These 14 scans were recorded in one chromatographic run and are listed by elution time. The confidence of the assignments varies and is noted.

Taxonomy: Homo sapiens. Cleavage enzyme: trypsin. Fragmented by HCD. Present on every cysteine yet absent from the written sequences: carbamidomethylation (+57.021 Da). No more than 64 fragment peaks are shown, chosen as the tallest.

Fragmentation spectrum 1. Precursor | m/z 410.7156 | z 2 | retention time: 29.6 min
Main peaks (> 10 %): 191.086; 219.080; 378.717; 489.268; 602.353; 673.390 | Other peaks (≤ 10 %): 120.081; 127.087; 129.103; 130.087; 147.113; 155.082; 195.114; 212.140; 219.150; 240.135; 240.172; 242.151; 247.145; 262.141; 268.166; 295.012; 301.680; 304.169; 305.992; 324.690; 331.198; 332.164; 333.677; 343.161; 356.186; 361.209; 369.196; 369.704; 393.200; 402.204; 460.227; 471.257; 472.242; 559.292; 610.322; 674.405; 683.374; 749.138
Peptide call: M(ox)AIQVDK
Match confidence: very strong
Other possibilities: none close
PTMs: oxidation on M1 | Calculated mass: 819.4160 Da | Mass error: +0.7 ppm | Neutral mass: 819.417 Da | Stretches of unproven order: none
Explained peaks: y_1-H2O (129.103) | y_1-NH3 (130.087) | y_1 (147.113) | b_2-CH4SO (155.082) | a_2 (191.086) | b_2 (219.080) | internal IQ (242.151) | y_2 (262.141) | b_3-CH4SO (268.166) | y_5 2+ (301.680) | a_3 (304.169) | b_3 (332.164) | internal QVD (343.161) | y_3 (361.209) | parent-CH4SO 2+ (378.717) | parent-NH3 2+ (402.204) | b_4 (460.227) | y_4-H2O (471.257) | y_4-NH3 (472.242) | y_4 (489.268) | b_5 (559.292) | y_5 (602.353) | b_6-CH4SO (610.322) | y_6 (673.390)

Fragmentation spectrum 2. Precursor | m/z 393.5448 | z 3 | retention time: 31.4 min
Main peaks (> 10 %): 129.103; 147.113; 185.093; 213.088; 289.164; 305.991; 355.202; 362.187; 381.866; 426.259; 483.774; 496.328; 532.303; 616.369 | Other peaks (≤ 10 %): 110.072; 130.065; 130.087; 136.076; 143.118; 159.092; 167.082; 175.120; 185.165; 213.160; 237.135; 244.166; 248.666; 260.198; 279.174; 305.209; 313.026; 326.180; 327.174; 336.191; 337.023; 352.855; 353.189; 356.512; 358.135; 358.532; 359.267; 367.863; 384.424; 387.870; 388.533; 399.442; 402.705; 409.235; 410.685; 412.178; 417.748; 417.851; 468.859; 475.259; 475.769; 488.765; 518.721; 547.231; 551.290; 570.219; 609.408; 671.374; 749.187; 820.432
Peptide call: DPN(deam)NQLHVIK
Match confidence: strong
Other possibilities: DPNN(deam)QLHVIK (very weak)
PTMs: deamidation on N3 | Calculated mass: 1177.6091 Da | Mass error: +2.9 ppm | Neutral mass: 1177.613 Da | Stretches of unproven order: N4-Q5
Explained peaks, taking the likeliest candidate: imm(H) (110.072) | y_1-H2O (129.103) | y_1-NH3 (130.087) | y_1 (147.113) | a_2 (185.093) | b_2 (213.088) | y_4 2+ (248.666) | y_2 (260.198) | y_5 2+ (305.209) | y_9 3+ (355.202) | internal N(deam)NQ (358.135) | y_3 (359.267) | parent-NH3 3+ (387.870) | b_7 2+ (410.685) | y_7-NH3 2+ (417.748) | y_7 2+ (426.259) | y_8-NH3 2+ (475.259) | y_8 2+ (483.774) | y_4 (496.328) | y_9 2+ (532.303) | b_5 (570.219) | y_5 (609.408)

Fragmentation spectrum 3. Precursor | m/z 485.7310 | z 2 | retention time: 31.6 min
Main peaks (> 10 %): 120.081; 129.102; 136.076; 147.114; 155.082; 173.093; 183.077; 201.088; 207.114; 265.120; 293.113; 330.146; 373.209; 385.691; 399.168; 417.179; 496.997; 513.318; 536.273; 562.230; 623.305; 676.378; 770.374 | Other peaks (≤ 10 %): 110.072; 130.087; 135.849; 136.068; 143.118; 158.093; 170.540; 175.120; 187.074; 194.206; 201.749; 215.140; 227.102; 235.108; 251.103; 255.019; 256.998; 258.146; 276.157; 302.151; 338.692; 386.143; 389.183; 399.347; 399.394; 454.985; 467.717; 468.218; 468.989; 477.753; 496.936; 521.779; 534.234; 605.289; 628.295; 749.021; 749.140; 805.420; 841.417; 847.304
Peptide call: EAFSYPQ(deam)K
Match confidence: very strong
Other possibilities: none close
PTMs: deamidation on Q7 | Calculated mass: 969.4444 Da | Mass error: +3.2 ppm | Neutral mass: 969.447 Da | Stretches of unproven order: none
Explained peaks: imm(F) (120.081) | y_1-H2O (129.102) | y_1-NH3 (130.087) | imm(Y) (136.076) | y_1 (147.114) | a_2 (173.093) | b_2-H2O (183.077) | b_2 (201.088) | internal FS-CO (207.114) | internal PQ(deam) (227.102) | internal FS (235.108) | internal SY (251.103) | y_2-H2O (258.146) | y_2 (276.157) | b_3-H2O (330.146) | y_3 (373.209) | y_6 2+ (385.691) | b_4-H2O (417.179) | y_4 (536.273) | y_5-H2O (605.289) | y_5 (623.305) | y_6 (770.374) | y_7 (841.417)

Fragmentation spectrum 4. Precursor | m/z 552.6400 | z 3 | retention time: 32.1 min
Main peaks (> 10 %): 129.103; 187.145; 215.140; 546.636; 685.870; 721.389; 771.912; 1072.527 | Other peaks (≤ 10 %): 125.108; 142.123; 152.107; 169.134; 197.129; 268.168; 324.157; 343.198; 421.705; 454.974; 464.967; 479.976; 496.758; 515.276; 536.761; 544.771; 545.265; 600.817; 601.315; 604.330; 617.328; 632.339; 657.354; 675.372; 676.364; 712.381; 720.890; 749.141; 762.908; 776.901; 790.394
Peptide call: LTAGLKPGQDAN(deam)LTQK
Match confidence: weak
Other possibilities: LTAGLKPGQDANLTQ(deam)K (weak)
Neutral mass: 1654.898 Da
Explained peaks, taking the likeliest candidate: y_1-H2O (129.103) | a_2 (187.145) | b_2-H2O (197.129) | b_2 (215.140) | b_3-H2O (268.168) | b_4 (343.198) | parent-H2O 3+ (546.636) | y_11 2+ (600.817) | y_11 2+ 13C (601.315) | y_5 (604.330) | b_13-NH3 2+ (632.339) | y_12 2+ (657.354) | y_6 (675.372) | y_13 2+ (685.870) | y_14-H2O 2+ (712.381) | y_14 2+ (721.389) | y_15-H2O 2+ (762.908) | y_15 2+ (771.912) | y_7 (790.394) | y_10 (1072.527)

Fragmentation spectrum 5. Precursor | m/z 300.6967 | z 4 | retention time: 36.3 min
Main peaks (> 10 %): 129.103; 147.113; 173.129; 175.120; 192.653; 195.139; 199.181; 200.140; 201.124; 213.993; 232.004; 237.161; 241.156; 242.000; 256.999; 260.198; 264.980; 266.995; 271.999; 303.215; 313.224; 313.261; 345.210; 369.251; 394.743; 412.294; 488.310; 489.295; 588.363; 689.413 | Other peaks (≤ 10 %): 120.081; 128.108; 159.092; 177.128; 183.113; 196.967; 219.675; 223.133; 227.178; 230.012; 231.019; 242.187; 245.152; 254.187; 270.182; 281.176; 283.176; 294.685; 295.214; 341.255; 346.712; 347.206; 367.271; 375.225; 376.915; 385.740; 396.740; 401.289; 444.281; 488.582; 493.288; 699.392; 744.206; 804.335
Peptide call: AKIVVTVWKR
Match confidence: very strong
Other possibilities: none close
PTMs: none | Calculated mass: 1198.7550 Da | Mass error: +2.2 ppm | Neutral mass: 1198.758 Da | Stretches of unproven order: none
Explained peaks: imm(W) (159.092) | y_1 (175.120) | b_2-NH3 (183.113) | b_2 (200.140) | y_3 2+ (245.152) | y_4 2+ (294.685) | b_3-H2O (295.214) | y_2 (303.215) | b_3 (313.224) | internal KIV (341.255) | y_5 2+ (345.210) | y_9 3+ (376.915) | y_6-H2O 2+ (385.740) | y_6 2+ (394.743) | b_4 (412.294) | y_7 2+ (444.281) | y_3 (489.295) | y_4 (588.363) | y_5 (689.413)

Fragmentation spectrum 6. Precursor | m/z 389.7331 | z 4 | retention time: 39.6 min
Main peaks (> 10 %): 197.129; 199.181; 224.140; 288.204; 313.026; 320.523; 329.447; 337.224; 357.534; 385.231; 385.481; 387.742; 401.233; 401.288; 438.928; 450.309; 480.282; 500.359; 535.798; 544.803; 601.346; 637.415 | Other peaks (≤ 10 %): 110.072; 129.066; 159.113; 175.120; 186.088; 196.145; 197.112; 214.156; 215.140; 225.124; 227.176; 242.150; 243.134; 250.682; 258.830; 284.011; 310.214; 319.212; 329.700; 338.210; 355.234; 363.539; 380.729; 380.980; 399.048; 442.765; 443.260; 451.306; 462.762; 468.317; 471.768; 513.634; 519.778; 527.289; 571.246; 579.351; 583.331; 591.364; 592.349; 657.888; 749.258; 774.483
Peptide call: QLILEGQHHVILR
Match confidence: very strong
Other possibilities: none close
PTMs: none | Calculated mass: 1554.8994 Da | Mass error: +2.5 ppm | Neutral mass: 1554.903 Da | Stretches of unproven order: Q1-L2, G6-Q7
Explained peaks: imm(H) (110.072) | y_1 (175.120) | internal GQ (186.088) | internal LI-CO (199.181) | a_2 (214.156) | internal LE-CO (215.140) | b_2-H2O (224.140) | b_2-NH3 (225.124) | internal LI (227.176) | b_2 (242.150) | internal LE (243.134) | y_4 2+ (250.682) | y_6 3+ (258.830) | y_2 (288.204) | y_5 2+ (319.212) | y_8 3+ (320.523) | y_11 4+ (329.447) | y_11 4+ 13C (329.700) | b_3-H2O (337.224) | b_3-NH3 (338.210) | b_3 (355.234) | y_9 3+ (363.539) | parent-H2O 4+ (385.231) | parent-NH3 4+ (385.481) | y_6 2+ (387.742) | y_10 3+ (401.233) | y_3 (401.288) | y_11 3+ (438.928) | y_7-NH3 2+ (443.260) | b_4-H2O (450.309) | b_4 (468.317) | y_8-NH3 2+ (471.768) | y_8 2+ (480.282) | y_4 (500.359) | b_9-H2O 2+ (519.778) | y_9-H2O 2+ (535.798) | y_9 2+ (544.803) | b_5-H2O (579.351) | y_10 2+ (601.346) | y_5 (637.415) | y_11 2+ (657.888) | y_6 (774.483)

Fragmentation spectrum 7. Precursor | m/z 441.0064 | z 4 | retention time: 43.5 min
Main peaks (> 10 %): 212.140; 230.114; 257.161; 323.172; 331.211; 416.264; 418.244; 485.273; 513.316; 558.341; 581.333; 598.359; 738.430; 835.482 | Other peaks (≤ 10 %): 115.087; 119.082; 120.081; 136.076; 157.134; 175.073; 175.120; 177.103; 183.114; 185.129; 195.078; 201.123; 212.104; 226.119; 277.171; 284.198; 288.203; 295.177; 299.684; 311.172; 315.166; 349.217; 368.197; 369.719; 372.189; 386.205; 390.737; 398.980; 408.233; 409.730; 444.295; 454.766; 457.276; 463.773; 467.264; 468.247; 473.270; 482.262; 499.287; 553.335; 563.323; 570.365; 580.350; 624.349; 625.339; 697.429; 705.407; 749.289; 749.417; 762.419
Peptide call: IAVSNIVTQPPQPGAIR
Match confidence: very strong
Other possibilities: none close
PTMs: none | Calculated mass: 1759.9945 Da | Mass error: +1.1 ppm | Neutral mass: 1759.996 Da | Stretches of unproven order: I1-A2, S4-N5, T8-Q9, P11-Q12, G14-A15
Explained peaks: a_2 (157.134) | y_1 (175.120) | internal VT-H2O (183.114) | b_2 (185.129) | internal VT (201.123) | internal TQ-H2O (212.104) | internal QP (226.119) | internal TQ (230.114) | y_5 2+ (257.161) | b_3 (284.198) | y_2 (288.203) | internal SNI (315.166) | internal QPP (323.172) | y_7 2+ (369.719) | internal AVSN (372.189) | y_8-NH3 2+ (409.730) | y_4 (416.264) | y_8 2+ (418.244) | a_5 (457.276) | b_5-H2O (467.264) | b_5-NH3 (468.247) | b_5 (485.273) | y_5 (513.316) | a_6 (570.365) | b_6-H2O (580.350) | b_6-NH3 (581.333) | b_6 (598.359) | y_6-NH3 (624.349) | b_7 (697.429) | y_7 (738.430) | y_8 (835.482)

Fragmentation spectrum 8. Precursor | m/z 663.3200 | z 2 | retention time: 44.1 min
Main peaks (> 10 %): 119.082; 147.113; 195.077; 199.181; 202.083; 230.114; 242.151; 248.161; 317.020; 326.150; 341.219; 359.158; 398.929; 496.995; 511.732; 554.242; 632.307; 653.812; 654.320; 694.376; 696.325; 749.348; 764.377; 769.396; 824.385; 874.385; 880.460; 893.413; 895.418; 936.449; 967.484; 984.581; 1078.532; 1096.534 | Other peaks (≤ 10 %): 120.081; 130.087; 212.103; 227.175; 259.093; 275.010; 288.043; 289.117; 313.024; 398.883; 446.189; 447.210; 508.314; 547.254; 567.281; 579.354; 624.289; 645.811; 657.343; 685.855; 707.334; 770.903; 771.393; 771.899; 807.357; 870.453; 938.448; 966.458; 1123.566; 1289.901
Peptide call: TQESWN(deam)AFLTK
Match confidence: strong
Other possibilities: none close
PTMs: deamidation on N6 | Calculated mass: 1324.6299 Da | Mass error: -3.4 ppm | Neutral mass: 1324.625 Da | Stretches of unproven order: T1-Q2, F8-L9
Explained peaks: imm(F) (120.081) | y_1-NH3 (130.087) | y_1 (147.113) | b_2-H2O (212.103) | b_2 (230.114) | y_2 (248.161) | b_3 (359.158) | b_4 (446.189) | y_4 (508.314) | y_5 (579.354) | parent-H2O 2+ (654.320) | y_6 (694.376) | y_7 (880.460) | y_8 (967.484) | y_9-H2O (1078.532) | y_9 (1096.534)

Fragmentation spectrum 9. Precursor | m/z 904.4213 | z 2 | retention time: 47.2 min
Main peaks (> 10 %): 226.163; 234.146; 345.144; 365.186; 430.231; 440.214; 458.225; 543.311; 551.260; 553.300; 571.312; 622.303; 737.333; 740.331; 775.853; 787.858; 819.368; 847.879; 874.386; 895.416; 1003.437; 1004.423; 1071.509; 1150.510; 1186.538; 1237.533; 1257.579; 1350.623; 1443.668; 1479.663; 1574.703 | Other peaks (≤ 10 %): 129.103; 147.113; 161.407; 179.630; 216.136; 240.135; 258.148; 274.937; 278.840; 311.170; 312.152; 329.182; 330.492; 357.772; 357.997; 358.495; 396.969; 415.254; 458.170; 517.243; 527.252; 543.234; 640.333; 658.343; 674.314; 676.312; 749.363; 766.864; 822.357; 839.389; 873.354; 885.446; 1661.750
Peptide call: IGSAELSFEHDAWMSK
Match confidence: very strong
Other possibilities: none close
PTMs: none | Calculated mass: 1806.8247 Da | Mass error: +1.9 ppm | Neutral mass: 1806.828 Da | Stretches of unproven order: none
Explained peaks: y_1-H2O (129.103) | y_1 (147.113) | y_2-H2O (216.136) | y_2 (234.146) | b_3-H2O (240.135) | b_3 (258.148) | b_4-H2O (311.170) | b_4 (329.182) | internal GSAE (345.144) | y_3 (365.186) | a_5 (430.231) | b_5-H2O (440.214) | b_5 (458.225) | b_10-H2O 2+ (527.252) | y_4 (551.260) | b_6-H2O (553.300) | b_6 (571.312) | y_5 (622.303) | b_7-H2O (640.333) | b_7 (658.343) | y_6 (737.333) | y_12 2+ (740.331) | y_13 2+ (775.853) | b_14 2+ (787.858) | y_14 2+ (819.368) | b_15-H2O 2+ (822.357) | y_15 2+ (847.879) | y_7 (874.386) | parent-H2O 2+ (895.416) | y_8 (1003.437) | b_10 (1071.509) | y_9 (1150.510) | b_11 (1186.538) | y_10 (1237.533) | b_12 (1257.579) | y_11 (1350.623) | b_13 (1443.668) | y_12 (1479.663) | b_14 (1574.703) | b_15 (1661.750)

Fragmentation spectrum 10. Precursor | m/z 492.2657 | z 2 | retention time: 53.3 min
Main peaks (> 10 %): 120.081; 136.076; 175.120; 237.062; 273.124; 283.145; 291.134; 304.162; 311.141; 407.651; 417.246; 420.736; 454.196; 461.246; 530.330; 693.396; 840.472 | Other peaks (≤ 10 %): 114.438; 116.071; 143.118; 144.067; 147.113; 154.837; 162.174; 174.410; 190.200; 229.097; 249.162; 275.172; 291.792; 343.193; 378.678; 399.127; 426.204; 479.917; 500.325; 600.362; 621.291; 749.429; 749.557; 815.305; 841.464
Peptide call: (ac)-TFYIIER
Match confidence: very strong
Other possibilities: none close
PTMs: acetylation on the N-terminus | Calculated mass: 982.5124 Da | Mass error: +4.5 ppm | Neutral mass: 982.517 Da | Stretches of unproven order: none
Explained peaks: a_1 (116.071) | imm(F) (120.081) | imm(Y) (136.076) | b_1 (144.067) | y_1 (175.120) | b_2-H2O (273.124) | internal FY-CO (283.145) | b_2 (291.134) | y_2 (304.162) | internal FY (311.141) | y_3 (417.246) | y_6 2+ (420.736) | a_3 (426.204) | b_3 (454.196) | y_4 (530.330) | y_5 (693.396) | y_6 (840.472)

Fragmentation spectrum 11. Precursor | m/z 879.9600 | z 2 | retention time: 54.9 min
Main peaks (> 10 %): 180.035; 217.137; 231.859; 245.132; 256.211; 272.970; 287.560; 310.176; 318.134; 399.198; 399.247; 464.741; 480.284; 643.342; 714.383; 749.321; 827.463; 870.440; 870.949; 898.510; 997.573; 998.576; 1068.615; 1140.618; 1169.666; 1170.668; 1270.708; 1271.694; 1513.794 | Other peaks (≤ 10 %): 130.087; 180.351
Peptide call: LMNETTAVALAYGIYK selected as M+1
Match confidence: strong
Other possibilities: none close
PTMs: none | Calculated mass: 1756.9070 Da | Neutral mass: 1757.905 Da (M+1 peak) | Stretches of unproven order: L1-M2, N3-E4, G13-I14, Y15-K16
Explained peaks: y_1-NH3 (130.087) | a_2 (217.137) | b_2 (245.132) | y_2 (310.176) | y_4 (480.284) | y_5 (643.342) | y_6 (714.383) | y_7 (827.463) | parent-NH3 2+ (870.949) | y_8 (898.510) | y_9 (997.573) | y_9 13C (998.576) | y_10 (1068.615) | y_11 (1169.666) | y_11 13C (1170.668) | y_12 (1270.708) | y_14 (1513.794)

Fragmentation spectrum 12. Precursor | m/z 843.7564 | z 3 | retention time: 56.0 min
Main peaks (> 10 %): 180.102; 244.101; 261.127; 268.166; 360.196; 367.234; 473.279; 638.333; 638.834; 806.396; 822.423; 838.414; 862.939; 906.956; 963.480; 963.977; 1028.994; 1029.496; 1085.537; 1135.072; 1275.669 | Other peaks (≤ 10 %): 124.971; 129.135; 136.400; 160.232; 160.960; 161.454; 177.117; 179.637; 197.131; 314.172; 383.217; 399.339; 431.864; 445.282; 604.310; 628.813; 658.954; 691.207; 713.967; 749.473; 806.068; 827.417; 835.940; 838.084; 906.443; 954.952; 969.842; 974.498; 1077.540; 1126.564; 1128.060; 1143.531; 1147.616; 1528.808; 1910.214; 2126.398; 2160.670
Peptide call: IM(ox)VLMNSAFLHLGQNNFAEAHR
Match confidence: strong
Other possibilities: none close
PTMs: oxidation on M2 | Calculated mass: 2528.2417 Da | Mass error: +2.3 ppm | Neutral mass: 2528.247 Da | Stretches of unproven order: I1-M2, N6-S7, F9-H11, G13-E19, A20-R22
Explained peaks: b_2-CH4SO (197.131) | b_2 (261.127) | b_3 (360.196) | y_3 (383.217) | a_4 (445.282) | b_4 (473.279) | y_11 2+ (628.813) | parent-CH4SO 3+ (822.423) | y_14 2+ (827.417) | parent-NH3 3+ (838.084) | parent-NH3 3+ 13C (838.414) | y_15 2+ (862.939) | y_17-NH3 2+ (954.952) | y_17 2+ (963.480) | y_17 2+ 13C (963.977) | y_18 2+ (1028.994) | y_18 2+ 13C (1029.496) | y_19 2+ (1085.537) | y_20-NH3 2+ (1126.564) | y_20 2+ (1135.072) | y_10 (1143.531)

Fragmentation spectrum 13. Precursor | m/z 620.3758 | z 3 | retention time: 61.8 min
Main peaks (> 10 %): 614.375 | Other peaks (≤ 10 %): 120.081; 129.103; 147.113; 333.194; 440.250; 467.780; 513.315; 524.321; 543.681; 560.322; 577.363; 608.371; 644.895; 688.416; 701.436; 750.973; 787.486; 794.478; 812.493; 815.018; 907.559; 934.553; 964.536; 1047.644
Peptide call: ETKVLGALLFVKGAVWK
Match confidence: very strong
Other possibilities: none close
PTMs: none | Calculated mass: 1858.1080 Da | Mass error: -1.3 ppm | Neutral mass: 1858.106 Da | Stretches of unproven order: G6-L8, G13-V15
Explained peaks: imm(F) (120.081) | y_1-H2O (129.103) | y_1 (147.113) | y_2 (333.194) | b_4-H2O (440.250) | y_8 2+ (467.780) | y_9 2+ (524.321) | y_15 3+ (543.681) | y_5 (560.322) | y_16 3+ (577.363) | parent-H2O 3+ (614.375) | y_12 2+ (644.895) | y_6 (688.416) | y_13 2+ (701.436) | y_14 2+ (750.973) | y_7 (787.486) | b_8-H2O (794.478) | b_8 (812.493) | y_15 2+ (815.018) | b_9-H2O (907.559) | y_8 (934.553) | y_9 (1047.644)

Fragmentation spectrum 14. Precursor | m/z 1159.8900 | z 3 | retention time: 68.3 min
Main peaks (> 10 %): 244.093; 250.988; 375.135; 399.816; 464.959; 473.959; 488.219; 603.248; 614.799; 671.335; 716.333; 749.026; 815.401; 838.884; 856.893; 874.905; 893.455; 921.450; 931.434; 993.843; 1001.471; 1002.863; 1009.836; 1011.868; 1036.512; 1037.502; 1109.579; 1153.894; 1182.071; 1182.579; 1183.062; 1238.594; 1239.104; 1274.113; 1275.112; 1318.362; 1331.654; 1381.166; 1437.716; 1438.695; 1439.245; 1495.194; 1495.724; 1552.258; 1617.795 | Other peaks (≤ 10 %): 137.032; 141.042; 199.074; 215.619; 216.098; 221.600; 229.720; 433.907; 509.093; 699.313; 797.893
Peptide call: NEMLDIVDAIYQMVGNTVELPEEENTPEKR selected as M+1
Match confidence: strong
Other possibilities: none close
PTMs: none | Calculated mass: 3475.6487 Da | Neutral mass: 3476.648 Da (M+1 peak) | Stretches of unproven order: N1-E2, Y11-Q12, M13-V14, G15-E19, P21-R30
Explained peaks: a_2 (216.098) | b_2 (244.093) | b_3 (375.135) | b_4 (488.219) | b_5 (603.248) | y_10 2+ (614.799) | y_11 2+ (671.335) | b_6-NH3 (699.313) | b_6 (716.333) | b_7 (815.401) | y_16 2+ (921.450) | b_9 (1001.471) | y_18 2+ (1036.512) | parent-NH3 3+ (1153.894) | y_20 2+ (1182.071) | y_20 2+ 13C (1182.579) | y_21 2+ (1238.594) | y_21 2+ 13C (1239.104) | y_22 2+ (1274.113) | y_23 2+ (1331.654) | y_24 2+ (1381.166) | y_25 2+ (1437.716) | b_14-H2O (1617.795)